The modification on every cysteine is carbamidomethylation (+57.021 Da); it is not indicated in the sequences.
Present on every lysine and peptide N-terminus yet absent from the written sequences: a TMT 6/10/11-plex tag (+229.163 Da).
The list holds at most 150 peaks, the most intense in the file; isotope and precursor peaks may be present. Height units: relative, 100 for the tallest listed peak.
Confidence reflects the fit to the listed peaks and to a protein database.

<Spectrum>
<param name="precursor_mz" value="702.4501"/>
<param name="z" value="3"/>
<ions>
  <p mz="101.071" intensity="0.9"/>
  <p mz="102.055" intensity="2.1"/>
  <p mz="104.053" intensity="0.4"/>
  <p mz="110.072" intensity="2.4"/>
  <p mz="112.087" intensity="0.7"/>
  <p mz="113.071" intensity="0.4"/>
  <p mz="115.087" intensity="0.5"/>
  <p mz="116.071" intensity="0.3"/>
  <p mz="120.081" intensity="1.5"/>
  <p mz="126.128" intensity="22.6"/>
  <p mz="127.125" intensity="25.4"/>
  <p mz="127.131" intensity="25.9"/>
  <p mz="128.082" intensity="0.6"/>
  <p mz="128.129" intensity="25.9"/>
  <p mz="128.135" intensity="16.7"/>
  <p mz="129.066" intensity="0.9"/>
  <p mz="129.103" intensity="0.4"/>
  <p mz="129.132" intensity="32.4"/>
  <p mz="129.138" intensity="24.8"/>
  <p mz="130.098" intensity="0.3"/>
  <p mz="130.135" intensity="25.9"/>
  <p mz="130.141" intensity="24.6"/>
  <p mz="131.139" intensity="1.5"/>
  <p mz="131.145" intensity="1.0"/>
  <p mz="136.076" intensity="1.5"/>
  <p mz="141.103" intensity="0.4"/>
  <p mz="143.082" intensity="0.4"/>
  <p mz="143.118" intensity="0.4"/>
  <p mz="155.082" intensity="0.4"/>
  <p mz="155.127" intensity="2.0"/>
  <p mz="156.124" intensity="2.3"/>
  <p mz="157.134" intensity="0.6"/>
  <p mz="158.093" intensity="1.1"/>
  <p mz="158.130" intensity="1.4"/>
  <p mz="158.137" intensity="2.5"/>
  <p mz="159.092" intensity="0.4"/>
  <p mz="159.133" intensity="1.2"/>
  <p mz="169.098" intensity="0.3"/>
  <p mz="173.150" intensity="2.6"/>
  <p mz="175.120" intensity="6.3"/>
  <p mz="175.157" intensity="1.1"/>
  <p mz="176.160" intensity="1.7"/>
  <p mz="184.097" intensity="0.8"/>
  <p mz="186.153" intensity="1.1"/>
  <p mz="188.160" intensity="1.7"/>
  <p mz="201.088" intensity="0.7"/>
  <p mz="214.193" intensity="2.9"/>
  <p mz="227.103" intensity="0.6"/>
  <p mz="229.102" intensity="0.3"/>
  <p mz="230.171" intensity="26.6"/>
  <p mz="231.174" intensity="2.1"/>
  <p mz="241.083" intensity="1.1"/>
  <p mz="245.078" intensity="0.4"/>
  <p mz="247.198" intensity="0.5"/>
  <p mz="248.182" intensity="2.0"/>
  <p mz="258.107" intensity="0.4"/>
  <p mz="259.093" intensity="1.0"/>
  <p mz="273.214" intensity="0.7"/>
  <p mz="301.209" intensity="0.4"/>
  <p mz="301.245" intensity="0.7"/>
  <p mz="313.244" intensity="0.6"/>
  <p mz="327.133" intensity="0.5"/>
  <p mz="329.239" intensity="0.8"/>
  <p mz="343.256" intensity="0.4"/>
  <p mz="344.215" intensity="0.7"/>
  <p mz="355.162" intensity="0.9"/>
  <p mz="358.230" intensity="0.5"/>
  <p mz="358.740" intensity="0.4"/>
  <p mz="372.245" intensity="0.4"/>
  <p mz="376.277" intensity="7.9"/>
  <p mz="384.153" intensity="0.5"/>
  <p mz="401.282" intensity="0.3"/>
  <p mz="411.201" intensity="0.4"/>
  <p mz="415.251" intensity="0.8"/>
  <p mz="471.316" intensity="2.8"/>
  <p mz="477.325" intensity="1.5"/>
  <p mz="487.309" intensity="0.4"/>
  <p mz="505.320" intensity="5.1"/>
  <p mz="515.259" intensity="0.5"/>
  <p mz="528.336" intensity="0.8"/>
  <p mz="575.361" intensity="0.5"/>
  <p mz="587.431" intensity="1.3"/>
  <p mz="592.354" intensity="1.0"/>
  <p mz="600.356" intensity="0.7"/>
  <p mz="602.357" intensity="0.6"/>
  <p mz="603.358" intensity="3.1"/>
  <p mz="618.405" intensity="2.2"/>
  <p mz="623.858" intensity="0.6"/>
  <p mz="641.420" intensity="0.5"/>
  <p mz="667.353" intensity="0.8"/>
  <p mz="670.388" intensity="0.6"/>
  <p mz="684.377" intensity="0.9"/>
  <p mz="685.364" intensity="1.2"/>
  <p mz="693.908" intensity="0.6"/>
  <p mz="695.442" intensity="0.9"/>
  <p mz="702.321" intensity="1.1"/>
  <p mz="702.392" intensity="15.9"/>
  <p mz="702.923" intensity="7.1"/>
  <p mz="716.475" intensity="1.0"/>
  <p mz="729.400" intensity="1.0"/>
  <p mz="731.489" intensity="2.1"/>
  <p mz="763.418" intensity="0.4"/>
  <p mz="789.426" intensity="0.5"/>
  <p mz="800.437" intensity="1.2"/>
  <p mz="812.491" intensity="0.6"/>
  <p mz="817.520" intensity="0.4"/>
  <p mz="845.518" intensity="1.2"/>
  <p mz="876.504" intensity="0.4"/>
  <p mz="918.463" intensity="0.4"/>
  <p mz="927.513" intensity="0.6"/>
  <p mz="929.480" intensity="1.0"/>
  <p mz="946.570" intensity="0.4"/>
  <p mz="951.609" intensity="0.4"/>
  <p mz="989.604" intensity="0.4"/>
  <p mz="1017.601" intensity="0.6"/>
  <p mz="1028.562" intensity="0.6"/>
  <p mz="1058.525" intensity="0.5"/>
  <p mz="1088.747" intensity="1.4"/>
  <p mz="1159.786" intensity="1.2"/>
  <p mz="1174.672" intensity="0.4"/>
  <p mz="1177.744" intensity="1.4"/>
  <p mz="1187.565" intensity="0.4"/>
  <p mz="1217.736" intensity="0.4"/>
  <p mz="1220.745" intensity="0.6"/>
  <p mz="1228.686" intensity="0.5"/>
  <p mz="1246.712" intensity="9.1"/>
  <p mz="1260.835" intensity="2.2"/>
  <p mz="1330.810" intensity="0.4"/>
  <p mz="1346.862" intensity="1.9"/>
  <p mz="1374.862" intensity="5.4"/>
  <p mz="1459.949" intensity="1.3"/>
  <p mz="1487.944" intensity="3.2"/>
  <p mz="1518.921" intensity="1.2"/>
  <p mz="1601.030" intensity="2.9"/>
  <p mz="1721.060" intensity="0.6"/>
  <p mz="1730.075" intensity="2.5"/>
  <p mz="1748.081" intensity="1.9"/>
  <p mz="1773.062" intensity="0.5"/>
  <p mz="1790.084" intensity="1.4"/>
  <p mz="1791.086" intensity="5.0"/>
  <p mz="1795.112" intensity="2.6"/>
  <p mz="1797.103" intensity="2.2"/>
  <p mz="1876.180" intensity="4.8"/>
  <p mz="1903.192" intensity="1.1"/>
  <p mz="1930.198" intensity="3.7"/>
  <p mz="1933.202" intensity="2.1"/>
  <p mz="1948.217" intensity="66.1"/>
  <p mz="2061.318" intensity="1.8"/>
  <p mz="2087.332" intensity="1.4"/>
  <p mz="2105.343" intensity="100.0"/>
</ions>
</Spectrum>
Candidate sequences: {"KEETAKLIEK": "fairly high, 90%"}
PTMs: only the fixed ones
Mass error: +0.3 ppm
Cleavages seen: 9 of 9
Neutral mass: 2104.328 Da
Order taken from the database: none
Matched peaks: imm E at 102.055, reporter at 126.128, reporter at 127.125, reporter at 127.131, reporter at 128.129, reporter at 128.135, reporter at 129.132, reporter at 129.138, reporter at 130.135, reporter at 130.141, reporter at 131.139, reporter at 131.145, tag ion at 230.171, tag ion isotope at 231.174, b2(2+) at 358.740, y1 at 376.277, y2-18 at 487.309, y2 at 505.320, b1 at 587.431, y3 at 618.405, y8(2+) at 695.442, b2 at 716.475, y4 at 731.489, a3 at 817.520, b3 at 845.518, b4 at 946.570, a5 at 989.604, b5 at 1017.601, y5 at 1088.747, y6 at 1159.786, y7 at 1260.835, a6 at 1346.862, b6 at 1374.862, a7 at 1459.949, b7 at 1487.944, y9 at 1518.921, b8 at 1601.030, b9 at 1730.075, prec at 2105.343

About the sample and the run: The sample was taken from Homo sapiens. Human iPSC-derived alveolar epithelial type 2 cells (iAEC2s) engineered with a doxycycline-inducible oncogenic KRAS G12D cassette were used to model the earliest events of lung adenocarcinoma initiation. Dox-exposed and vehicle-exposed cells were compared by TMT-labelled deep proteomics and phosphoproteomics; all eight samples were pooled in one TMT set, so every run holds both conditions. The proteins were cleaved with trypsin. The data come from Q Exactive HF-X. Fragments with a clear isotope pattern were recalculated as singly charged ions.